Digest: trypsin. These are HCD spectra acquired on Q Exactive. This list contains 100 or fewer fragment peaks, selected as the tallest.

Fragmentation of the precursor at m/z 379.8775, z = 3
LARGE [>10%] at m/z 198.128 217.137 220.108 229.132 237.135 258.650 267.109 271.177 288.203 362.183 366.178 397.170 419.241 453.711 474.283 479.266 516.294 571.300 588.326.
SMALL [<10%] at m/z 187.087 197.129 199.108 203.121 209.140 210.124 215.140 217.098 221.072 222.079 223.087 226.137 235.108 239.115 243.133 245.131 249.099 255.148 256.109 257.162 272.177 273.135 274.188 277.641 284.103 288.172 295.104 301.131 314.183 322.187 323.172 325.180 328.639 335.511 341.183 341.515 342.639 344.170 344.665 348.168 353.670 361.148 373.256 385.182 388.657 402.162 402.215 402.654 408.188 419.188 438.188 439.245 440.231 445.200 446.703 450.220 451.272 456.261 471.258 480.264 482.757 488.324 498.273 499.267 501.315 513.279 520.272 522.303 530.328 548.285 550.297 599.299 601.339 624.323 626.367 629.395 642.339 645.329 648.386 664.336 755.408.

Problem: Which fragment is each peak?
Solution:
209.140,a2
215.140,int(EL-CO)
229.132,y3-NH3 2+
237.135,b2
239.115,int(HE-CO)
243.133,int(EL)
249.099,int(HE-H2O)
267.109,int(HE)
271.177,y2-NH3
273.135,int(NW-CO)
288.203,y2
301.131,int(NW)
348.168,b3-H2O
366.178,b3
474.283,y3
479.266,b4
522.303,a5
550.297,b5
571.300,y4-NH3
588.326,y4
642.339,y5-NH3
664.336,b6

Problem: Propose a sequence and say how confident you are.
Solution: VHELANWLR, 99%

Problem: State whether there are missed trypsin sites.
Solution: Zero.